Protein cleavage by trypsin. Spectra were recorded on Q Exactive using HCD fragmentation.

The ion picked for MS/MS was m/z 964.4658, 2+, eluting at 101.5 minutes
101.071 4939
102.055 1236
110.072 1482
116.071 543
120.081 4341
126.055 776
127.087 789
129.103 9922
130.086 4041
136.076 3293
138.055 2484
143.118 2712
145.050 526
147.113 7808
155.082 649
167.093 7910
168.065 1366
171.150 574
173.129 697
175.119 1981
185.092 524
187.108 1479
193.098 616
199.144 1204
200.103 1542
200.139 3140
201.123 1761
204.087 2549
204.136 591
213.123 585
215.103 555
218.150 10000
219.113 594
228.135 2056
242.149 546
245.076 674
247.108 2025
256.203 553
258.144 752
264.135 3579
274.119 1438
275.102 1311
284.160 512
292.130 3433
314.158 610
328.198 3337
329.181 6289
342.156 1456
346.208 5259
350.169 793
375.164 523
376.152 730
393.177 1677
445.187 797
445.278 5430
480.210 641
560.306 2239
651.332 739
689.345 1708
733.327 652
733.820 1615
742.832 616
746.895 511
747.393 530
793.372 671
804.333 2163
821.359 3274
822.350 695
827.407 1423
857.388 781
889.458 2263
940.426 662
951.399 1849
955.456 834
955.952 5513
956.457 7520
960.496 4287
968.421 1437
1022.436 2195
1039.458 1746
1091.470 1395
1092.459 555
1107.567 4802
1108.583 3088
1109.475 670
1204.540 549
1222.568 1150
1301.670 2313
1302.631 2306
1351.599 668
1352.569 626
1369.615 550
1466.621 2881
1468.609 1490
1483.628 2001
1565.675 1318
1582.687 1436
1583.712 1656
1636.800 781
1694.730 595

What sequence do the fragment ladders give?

The precursor sits at m/z 964.4658 with charge 2+, so the neutral mass is 1926.917 Da.

y series from the C-terminal end, starting value H2O + H+ (19.018):
y1 147.113: +128.095 = K
y2 218.150: +71.037 = A
y3 346.208: +128.058 = Q
y4 445.278: +99.070 = V
y5 560.306: +115.028 = D
y6 689.345: +129.039 = E
y8 889.458: +200.113 = a gap consistent with L/I + S, or T + V
y9 960.496: +71.038 = A
y10 1107.567: +147.071 = F
y? 1636.800: +529.233 = a gap of unknown composition
End of the y ladder to MH+: 291.12 = a gap consistent with Q + Y

b ladder from the N-terminus, baseline proton = 1.007:
b2 292.130: +291.123 = a gap consistent with Q + Y
b3 393.177: +101.047 = T
b4 480.210: +87.033 = S
b? 821.359: +341.149 = a gap of unknown composition
b? 968.421: +147.062 = F
b? 1039.458: +71.037 = A
b? 1483.628: +444.170 = a gap of unknown composition

Reading, N- to C-terminus: [291.123 Da]TS[341.149 Da]FA[200.113 Da]EDVQAK (unresolved stretches are given as masses).

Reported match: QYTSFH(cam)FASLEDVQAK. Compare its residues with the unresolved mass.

The gap of 291.123 is QY, calculated 291.122.
The gap of 341.149 is FH(cam), calculated 341.149.
The gap of 200.113 is SL, calculated 200.116.
Calculated mass 1926.911 Da; observed 1926.917 Da.

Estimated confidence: probable
Peak assignments: 101.071 = a1, 102.055 = immonium E, 110.072 = immonium H, 120.081 = immonium F, 129.103 = y1-H2O, 130.086 = y1-NH3, 136.076 = immonium Y, 147.113 = y1, 187.108 = int(DV-CO), 200.103 = int(QA), 200.139 = y2-H2O, 201.123 = y2-NH3, 215.103 = int(DV), 218.150 = y2, 219.113 = int(FA), 228.135 = int(VQ), 245.076 = int(ED), 264.135 = a2, 274.119 = b2-H2O, 275.102 = b2-NH3, 292.130 = b2, 328.198 = y3-H2O, 329.181 = y3-NH3, 342.156 = int(FH(cam)), 346.208 = y3, 375.164 = b3-H2O, 376.152 = b3-NH3, 393.177 = b3, 445.278 = y4, 480.210 = b4, 560.306 = y5, 651.332 = y11^2, 689.345 = y6, 733.327 = b12-H2O^2, 733.820 = b12-NH3^2, 804.333 = b6-NH3, 821.359 = b6, 889.458 = y8, 940.426 = a7, 951.399 = b7-NH3, 955.456 = precursor-H2O^2, 955.952 = precursor-NH3^2, 956.457 = precursor-NH3^2+i, 960.496 = y9, 968.421 = b7, 1022.436 = b8-NH3, 1039.458 = b8, 1107.567 = y10, 1109.475 = b9-NH3, 1222.568 = b10-NH3, 1301.670 = y11, 1351.599 = b11-NH3, 1466.621 = b12-NH3, 1483.628 = b12, 1565.675 = b13-NH3, 1636.800 = y14